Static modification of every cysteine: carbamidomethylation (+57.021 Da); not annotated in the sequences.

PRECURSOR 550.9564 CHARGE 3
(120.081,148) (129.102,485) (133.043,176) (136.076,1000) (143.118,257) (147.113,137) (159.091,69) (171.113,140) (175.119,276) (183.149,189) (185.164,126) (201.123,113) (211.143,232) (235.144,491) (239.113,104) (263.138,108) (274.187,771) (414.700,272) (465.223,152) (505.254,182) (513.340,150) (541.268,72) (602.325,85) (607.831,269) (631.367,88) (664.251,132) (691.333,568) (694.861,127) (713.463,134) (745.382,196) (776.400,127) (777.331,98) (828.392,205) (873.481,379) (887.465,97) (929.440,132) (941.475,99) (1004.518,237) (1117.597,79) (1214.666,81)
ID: VYSSPLMKNEIDVR
Confidence in the match: near certain, 99%
Precursor error: +1.6 ppm | Bonds covered: 9 of 13 | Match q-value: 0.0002 | From protein: Endonuclease MutS2 (mutS2, H9UAQ2) | Position in protein: 727-740 | Species: Fervidobacterium pennivorans
Annotated peaks: 136.08 [Y immonium], 175.12 [y1], 183.15 [internal PL-CO], 211.14 [internal PL], 235.14 [a2], 263.14 [b2], 274.19 [y2], 607.83 [y10 2+], 694.86 [y12 2+], 745.38 [y6], 776.40 [y13 2+], 873.48 [y7], 1004.52 [y8], 1117.60 [y9], 1214.67 [y10]

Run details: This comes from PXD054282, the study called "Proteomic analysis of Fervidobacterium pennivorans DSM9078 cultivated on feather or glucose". The sample material stems from Fervidobacterium pennivorans DSM 9078. Experimental condition: strain: DSM 9078; genome: CP003260. Digest: trypsin. The mass spectrometer used for acquisition was Orbitrap Exploris 480.